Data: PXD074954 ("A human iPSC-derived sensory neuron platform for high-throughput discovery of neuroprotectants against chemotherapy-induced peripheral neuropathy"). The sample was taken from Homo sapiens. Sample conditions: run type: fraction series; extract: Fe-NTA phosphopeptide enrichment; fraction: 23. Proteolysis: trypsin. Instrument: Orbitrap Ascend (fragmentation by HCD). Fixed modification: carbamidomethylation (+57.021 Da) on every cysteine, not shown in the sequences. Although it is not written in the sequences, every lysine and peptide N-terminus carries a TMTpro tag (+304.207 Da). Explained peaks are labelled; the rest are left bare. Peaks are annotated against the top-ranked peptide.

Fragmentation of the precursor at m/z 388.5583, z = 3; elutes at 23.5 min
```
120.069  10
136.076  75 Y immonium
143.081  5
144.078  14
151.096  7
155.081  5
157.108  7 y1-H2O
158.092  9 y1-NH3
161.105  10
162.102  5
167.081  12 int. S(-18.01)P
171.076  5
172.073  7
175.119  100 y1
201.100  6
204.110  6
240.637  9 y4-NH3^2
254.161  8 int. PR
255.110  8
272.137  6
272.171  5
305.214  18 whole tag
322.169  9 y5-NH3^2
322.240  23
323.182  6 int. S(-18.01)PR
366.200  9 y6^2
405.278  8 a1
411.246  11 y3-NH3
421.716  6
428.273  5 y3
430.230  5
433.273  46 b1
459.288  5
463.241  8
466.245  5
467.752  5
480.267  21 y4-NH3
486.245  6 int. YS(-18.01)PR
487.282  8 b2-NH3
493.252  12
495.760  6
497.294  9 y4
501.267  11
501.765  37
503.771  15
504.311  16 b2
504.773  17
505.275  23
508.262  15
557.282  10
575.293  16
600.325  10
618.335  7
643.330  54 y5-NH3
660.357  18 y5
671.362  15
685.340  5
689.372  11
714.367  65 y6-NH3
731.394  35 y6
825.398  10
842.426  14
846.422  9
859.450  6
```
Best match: QAYS(-18.01)PRR (confidence 90%)
Modifications: dehydration on S4
Elemental formula: C45[13C]7H83N15[15N]2O13
Calculated monoisotopic mass: 1162.6532 Da
Intensity explained: 58%
Cleavages seen: 5 of 6
From protein: Thyroid hormone receptor-associated protein 3 (THRAP3, Q9Y2W1)
Location: 116-122
Precursor neutral mass: 1162.653 Da